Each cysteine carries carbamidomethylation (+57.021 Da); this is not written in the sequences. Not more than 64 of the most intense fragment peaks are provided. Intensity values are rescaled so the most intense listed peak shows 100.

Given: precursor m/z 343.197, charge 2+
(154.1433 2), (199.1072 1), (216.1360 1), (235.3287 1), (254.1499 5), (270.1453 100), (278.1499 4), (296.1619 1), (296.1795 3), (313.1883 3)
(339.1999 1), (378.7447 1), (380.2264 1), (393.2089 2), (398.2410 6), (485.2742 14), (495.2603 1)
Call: not identified
Neutral mass: 684.379 Da

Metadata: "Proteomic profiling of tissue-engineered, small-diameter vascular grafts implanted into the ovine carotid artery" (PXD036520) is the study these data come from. Taxonomy: Ovis aries. Proteomic profiling of biodegradable small-diameter tissue-engineered vascular grafts explanted from the sheep carotid artery after long-term implantation, to find molecular signatures of graft remodelling or failure. Grafts are compared with intact contralateral carotid arteries from the same animals. enzyme=trypsin. Recorded on timsTOF Pro.